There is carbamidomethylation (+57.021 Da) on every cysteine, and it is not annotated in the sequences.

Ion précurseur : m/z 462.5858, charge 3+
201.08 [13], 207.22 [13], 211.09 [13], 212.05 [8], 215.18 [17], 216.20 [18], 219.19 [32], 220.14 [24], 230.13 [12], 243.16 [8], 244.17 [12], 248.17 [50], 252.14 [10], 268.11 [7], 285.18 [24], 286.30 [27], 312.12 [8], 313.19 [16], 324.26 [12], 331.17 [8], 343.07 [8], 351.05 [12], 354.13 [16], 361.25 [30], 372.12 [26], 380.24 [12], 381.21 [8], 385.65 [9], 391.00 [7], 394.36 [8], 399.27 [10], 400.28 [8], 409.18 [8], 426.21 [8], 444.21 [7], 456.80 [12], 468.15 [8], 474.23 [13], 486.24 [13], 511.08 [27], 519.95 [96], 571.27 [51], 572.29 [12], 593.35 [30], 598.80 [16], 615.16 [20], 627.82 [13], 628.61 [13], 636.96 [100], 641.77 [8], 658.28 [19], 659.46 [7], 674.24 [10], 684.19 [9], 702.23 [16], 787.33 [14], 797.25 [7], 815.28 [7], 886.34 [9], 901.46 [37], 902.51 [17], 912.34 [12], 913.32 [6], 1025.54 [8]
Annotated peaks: 201.08 is b2; 230.13 is y2-18; 243.16 is b4^2; 248.17 is y2; 286.30 is y5^2; 343.07 is y3-18; 361.25 is y3; 394.36 is y7^2; 399.27 is b7-18^2; 474.23 is y4; 519.95 is y9^2; 571.27 is y5; 572.29 is y5 13C; 593.35 is y10^2; 636.96 is y11^2; 658.28 is y6; 659.46 is y6 13C; 787.33 is y7; 797.25 is b7-18; 815.28 is b7; 901.46 is y8; 902.51 is y8 13C; 912.34 is b8; 913.32 is b8 13C; 1025.54 is b9
Best hit: LSFHNESPLLTK (confident, 99%)
Mods: none; Explained intensity: 54%; Cleavages seen: 10 of 11; Protein: Imidazole glycerol phosphate synthase subunit HisH (hisH, O34565); Protein positions: 128-139

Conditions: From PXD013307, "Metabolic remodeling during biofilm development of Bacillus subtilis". The sample derives from Bacillus subtilis subsp. subtilis NCIB 3610 = ATCC 6051 = DSM 10. Sample details: strain: NCIB 3610; material: pellicle biofilm cells; time: 28 h. The digesting enzyme was trypsin. The data were collected using HCD fragmentation. Fragment masses are of low resolution, good to about 0.5 m/z.